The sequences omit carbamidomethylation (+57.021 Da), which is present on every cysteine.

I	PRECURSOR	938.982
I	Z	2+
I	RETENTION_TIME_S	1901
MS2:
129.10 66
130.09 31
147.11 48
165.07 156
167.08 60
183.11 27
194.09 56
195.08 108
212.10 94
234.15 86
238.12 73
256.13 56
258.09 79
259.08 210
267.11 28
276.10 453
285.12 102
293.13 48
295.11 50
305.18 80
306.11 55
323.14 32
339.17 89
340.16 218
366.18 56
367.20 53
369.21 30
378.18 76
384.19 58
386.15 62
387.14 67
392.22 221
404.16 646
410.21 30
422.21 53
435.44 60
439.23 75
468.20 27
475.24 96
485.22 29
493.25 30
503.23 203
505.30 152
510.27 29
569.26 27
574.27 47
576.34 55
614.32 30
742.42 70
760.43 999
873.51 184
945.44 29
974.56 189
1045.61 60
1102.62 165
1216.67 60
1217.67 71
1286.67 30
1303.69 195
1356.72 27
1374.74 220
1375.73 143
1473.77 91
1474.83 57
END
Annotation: 147.11 y1, 234.15 y2, 305.18 y3, 392.22 y4, 505.30 y5, 576.34 y6, 760.43 y8, 873.51 y9, 974.56 y10, 1102.62 y12, 1216.67 y13, 1303.69 y14, 1374.74 y15, 276.10 b2, 404.16 b3, 503.23 b4, 574.27 b5, 129.10 y1-H2O, 130.09 y1-NH3, 742.42 y8-H2O, 1286.67 y14-NH3, 1356.72 y15-H2O, 212.10 b2-CH4SO, 258.09 b2-H2O, 259.08 b2-NH3, 340.16 b3-CH4SO, 386.15 b3-H2O, 387.14 b3-NH3, 439.23 b4-CH4SO, 485.22 b4-H2O, 510.27 b5-CH4SO, 475.24 a4, 238.12 internal PSA-H2O, 256.13 internal PSA, 369.21 internal LPSA, 1217.67 y13 isotope
First choice: M(+15.99)QQVASNGATLPSALSASK (99%)
Elemental formula: C77H133N23O29S
Explained intensity: 76%
From protein: BAR/IMD domain-containing adapter protein 2 (BAIAP2, Q9UQB8)
Species: Homo sapiens
Measured neutral mass: 1875.949 Da

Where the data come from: The specimen is from Homo sapiens. MS/MS fragmentation: HCD.